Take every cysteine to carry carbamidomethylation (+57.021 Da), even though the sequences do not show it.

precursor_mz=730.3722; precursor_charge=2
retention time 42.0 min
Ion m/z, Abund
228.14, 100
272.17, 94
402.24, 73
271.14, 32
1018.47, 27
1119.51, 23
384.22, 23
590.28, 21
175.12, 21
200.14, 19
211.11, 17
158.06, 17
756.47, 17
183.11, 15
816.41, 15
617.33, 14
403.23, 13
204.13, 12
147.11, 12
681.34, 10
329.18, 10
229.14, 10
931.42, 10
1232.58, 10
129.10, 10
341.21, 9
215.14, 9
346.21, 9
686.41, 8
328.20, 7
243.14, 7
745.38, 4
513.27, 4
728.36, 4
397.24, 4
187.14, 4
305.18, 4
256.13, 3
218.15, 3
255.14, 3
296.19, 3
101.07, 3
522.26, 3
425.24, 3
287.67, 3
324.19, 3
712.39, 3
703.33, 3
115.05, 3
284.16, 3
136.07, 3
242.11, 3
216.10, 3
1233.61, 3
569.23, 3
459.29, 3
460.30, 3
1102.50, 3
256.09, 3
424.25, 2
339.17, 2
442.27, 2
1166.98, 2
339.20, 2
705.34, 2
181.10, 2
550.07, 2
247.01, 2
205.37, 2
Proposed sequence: LNLTSDAQSQPTGK
Est. probability: 0.99
Alternatives: n/a
PTMs: none | Share of listed intensity explained: 53% | Bond coverage: 10 of 13 | Order taken from the database: L1-N2, S5-D6, S9-Q10
Fragment matches: y1 = 147.11; y2 = 204.13; y3 = 305.18; y4 = 402.24; y6 = 617.33; y7 = 745.38; y8 = 816.41; y10 = 1018.47; y11 = 1119.51; b2 = 228.14; b3 = 341.21; b4 = 442.27; y1-18 = 129.10; y4-18 = 384.22; y5-17 = 513.27; y7-17 = 728.36; y11-17 = 1102.50; b2-17 = 211.11; b3-17 = 324.19; b4-18 = 424.25; b4-17 = 425.24; a2 = 200.14; int. LT-28 = 187.14; int. LT = 215.14; int. QS = 216.10; int. PTG = 256.13; int. NLT = 329.18; imm. Q = 101.07

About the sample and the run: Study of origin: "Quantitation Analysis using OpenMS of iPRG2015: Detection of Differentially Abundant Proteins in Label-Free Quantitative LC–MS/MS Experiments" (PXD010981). Organism(s): Saccharomyces cerevisiae. Sample conditions: strain: S288c (ATCC 204508); material: tryptic digest of whole cells with spiked-in protein digests; spike-in mixture: sample 1. The digesting enzyme was trypsin. Instrument = Q Exactive; fragmentation = HCD.